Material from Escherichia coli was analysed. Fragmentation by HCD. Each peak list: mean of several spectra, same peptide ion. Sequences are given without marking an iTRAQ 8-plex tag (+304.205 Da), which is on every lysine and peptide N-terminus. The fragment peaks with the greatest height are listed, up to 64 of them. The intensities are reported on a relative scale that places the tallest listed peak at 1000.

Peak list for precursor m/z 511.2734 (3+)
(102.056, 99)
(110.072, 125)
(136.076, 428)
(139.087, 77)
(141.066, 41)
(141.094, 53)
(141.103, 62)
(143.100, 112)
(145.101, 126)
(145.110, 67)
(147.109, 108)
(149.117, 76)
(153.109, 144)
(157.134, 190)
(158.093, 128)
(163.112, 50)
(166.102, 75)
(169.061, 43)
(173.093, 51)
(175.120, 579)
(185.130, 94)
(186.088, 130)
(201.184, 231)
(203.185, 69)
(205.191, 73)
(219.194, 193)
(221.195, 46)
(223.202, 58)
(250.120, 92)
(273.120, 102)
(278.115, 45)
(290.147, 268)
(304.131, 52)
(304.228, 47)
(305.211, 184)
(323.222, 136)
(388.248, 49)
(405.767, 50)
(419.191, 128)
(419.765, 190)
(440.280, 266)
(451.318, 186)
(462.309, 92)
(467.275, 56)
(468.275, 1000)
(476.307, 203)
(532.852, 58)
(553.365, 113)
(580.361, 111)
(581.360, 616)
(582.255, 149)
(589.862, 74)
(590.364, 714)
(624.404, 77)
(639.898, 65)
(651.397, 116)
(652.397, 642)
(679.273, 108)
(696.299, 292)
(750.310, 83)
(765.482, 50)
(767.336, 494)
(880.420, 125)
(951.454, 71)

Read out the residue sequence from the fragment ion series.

The neutral mass calculated from the precursor m/z 511.2734 and charge 3+ is 1530.798 Da.

Beginning at water plus a proton (19.018), read the y ions from the C-terminus:
y1 175.120: +156.102 = R
y2 290.147: +115.027 = D
y3 419.191: +129.044 = E
y4 582.255: +163.064 = Y
y5 696.299: +114.044 = N
y6 767.336: +71.037 = A
y7 880.420: +113.084 = L/I
y8 951.454: +71.034 = A
Gap between the last y ion and the whole peptide (MH+): 580.35 = a gap consistent with L/I + Y, after taking off the terminal +304.21

Series: b; read from: N-terminus; start: a proton (1.007):
b1 468.275: +467.268 = Y with the terminal +304.21
b2 581.360: +113.085 = L/I
b3 652.397: +71.037 = A
b4 765.482: +113.085 = L/I

The spectrum is assigned to YLAIANYEDR, calculated mass 1530.799 Da. Telling L from I takes more than these masses.

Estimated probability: 99%
Marked peaks:
b1: 468.28
b3: 652.40
b2: 581.36
y1: 175.12
y6: 767.34
imm. Y: 136.08
y5: 696.30
y2: 290.15
a1: 440.28
int(LA-CO): 157.13
cleaved tag: 305.21
y4: 582.26
int(AN): 186.09
y1-NH3: 158.09
y3: 419.19
y7: 880.42
a2: 553.37
y5-NH3: 679.27
y2-NH3: 273.12
imm. E: 102.06
int(LA): 185.13
int(NY-CO): 250.12
y6-NH3: 750.31
a3: 624.40
y8: 951.45
b4: 765.48
int(NY): 278.12